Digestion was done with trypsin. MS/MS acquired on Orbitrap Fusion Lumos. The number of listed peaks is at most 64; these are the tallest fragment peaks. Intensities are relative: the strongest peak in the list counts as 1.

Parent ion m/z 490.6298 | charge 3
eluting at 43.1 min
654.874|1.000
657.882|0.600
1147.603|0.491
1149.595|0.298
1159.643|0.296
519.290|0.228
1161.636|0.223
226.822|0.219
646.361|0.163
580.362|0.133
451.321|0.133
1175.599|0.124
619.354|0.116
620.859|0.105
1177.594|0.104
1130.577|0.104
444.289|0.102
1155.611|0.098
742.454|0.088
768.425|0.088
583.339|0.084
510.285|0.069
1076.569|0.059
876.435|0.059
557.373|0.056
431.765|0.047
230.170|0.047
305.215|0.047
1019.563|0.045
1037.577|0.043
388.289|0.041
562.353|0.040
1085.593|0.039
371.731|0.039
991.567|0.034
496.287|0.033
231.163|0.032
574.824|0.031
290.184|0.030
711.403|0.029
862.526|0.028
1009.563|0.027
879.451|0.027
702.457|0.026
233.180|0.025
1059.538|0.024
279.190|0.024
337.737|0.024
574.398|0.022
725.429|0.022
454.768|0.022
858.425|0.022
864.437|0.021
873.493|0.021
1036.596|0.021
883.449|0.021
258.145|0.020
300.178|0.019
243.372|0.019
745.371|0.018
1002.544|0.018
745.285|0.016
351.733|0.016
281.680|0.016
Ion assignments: y2 580.362, y1 451.321, b4-NH3 742.454, y4 768.425, b6²⁺ 510.285, b2-NH3 557.373, tag ion 305.215, b6 1019.563, y2-H2O 562.353, b4-NH3²⁺ 371.731, y6-H2O 991.567, y6-H2O²⁺ 496.287, b1²⁺ 231.163, y3 711.403, y6 1009.563, y5-NH3 879.451, b3 702.457, b2-NH3²⁺ 279.190, b2 574.398, b5-NH3 873.493, b6-NH3 1002.544, b3²⁺ 351.733, y2-H2O²⁺ 281.680
Ranked matches:
1) [+304.2071]-RIQGMEK[+304.2071]	very strong
PTMs: a TMTpro tag on the N-terminus and a TMTpro tag on K7
Molecular formula: C51[13C]14H114N14[15N]4O17S
Mass error: -0.4 ppm
Share of listed intensity explained: 17%
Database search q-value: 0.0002
Measured neutral mass: 1468.868 Da
Residues whose order the peaks leave open: none